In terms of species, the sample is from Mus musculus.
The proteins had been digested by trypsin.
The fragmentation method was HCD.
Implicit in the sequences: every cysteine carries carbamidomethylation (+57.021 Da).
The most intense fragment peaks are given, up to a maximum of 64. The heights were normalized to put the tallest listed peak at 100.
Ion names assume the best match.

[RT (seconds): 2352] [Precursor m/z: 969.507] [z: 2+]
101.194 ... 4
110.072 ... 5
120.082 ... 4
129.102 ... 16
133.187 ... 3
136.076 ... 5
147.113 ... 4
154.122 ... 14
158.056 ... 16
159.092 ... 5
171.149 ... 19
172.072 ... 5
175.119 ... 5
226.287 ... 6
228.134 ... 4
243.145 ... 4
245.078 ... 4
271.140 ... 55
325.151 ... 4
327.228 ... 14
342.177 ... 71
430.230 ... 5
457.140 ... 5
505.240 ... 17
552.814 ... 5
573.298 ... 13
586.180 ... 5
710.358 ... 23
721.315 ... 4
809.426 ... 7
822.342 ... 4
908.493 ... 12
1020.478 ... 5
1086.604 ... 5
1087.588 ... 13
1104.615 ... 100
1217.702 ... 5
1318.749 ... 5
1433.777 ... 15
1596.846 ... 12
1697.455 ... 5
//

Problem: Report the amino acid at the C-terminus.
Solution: K (lysine).

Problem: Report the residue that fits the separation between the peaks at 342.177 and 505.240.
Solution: The residue mass of tyrosine (Y) is 163.063, which matches the gap of 163.063.

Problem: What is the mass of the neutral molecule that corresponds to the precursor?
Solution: Taking the proton mass 1.00728 off the m/z and then multiplying by 2 gives 1936.999 Da.

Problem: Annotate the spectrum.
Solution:
immonium H 110.072
y1-H2O 129.102
immonium Y 136.076
y1 147.113
b1 158.056
internal GN 172.072
a2 243.145
b2 271.140
b3-NH3 325.151
b3 342.177
b4 505.240
y11++ 552.814
y6 573.298
y7 710.358
b6 721.315
y8 809.426
y9 908.493
y11-H2O 1086.604
y11-NH3 1087.588
y11 1104.615
y12 1217.702
y13 1318.749
y14 1433.777
y15 1596.846

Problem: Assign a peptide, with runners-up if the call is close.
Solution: [Carbamyl]-NLAYDTLPVVVHGNGPTK
How sure: good, 90%
Lower-ranked matches: none

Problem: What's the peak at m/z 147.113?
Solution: m/z 147.113 is identified as y1, representing the last residue (K), charge 1+.

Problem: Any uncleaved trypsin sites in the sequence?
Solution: The peptide contains none.

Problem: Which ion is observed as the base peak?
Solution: m/z 1104.615: y11, the last 11 residues (PVVVHGNGPTK), charge 1+.